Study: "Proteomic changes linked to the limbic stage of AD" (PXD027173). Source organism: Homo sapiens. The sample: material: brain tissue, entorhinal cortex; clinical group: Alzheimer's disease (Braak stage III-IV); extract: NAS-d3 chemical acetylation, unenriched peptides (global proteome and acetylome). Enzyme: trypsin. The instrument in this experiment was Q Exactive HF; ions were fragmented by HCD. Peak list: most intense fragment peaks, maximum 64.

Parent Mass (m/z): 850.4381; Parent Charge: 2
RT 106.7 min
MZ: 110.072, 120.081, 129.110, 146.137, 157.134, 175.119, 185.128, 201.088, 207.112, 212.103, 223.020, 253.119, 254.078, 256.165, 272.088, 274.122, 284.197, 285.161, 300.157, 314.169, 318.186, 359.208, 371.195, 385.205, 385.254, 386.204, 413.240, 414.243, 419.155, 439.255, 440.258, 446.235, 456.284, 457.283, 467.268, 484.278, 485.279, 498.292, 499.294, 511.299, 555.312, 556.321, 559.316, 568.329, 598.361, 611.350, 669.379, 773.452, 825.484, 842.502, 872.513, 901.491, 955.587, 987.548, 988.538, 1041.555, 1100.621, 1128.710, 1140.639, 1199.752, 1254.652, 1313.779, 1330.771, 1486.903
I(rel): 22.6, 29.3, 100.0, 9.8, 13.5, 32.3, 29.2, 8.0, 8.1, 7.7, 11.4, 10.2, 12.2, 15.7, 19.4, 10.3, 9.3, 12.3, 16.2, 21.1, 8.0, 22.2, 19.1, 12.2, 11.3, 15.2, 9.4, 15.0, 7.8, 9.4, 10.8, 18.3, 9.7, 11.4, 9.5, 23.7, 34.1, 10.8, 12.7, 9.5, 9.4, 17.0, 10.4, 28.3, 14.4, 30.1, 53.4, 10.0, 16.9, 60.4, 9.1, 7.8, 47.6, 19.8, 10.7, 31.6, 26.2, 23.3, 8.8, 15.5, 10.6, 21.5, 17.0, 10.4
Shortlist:
1) IC[+57.0215]TANVTDTIPEPLR - fairly confident
Modified residues: carbamidomethylation on C2 | Calculated monoisotopic mass: 1698.8611 Da | Precursor mass error: +0.3 ppm | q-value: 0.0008 | Source protein: Lon protease homolog, mitochondrial (LONP1, P36776) | Location: 636-650 | Protein's organism: Homo sapiens | Precursor neutral mass: 1698.862 Da
Matched peaks: y_1 = 175.119 | y_3 = 385.254 | y_5 = 611.350 | y_7 = 825.484 | y_7(2+) = 413.240 | y_9 = 1041.555 | y_10 = 1140.639 | y_11 = 1254.652 | b_2 = 274.122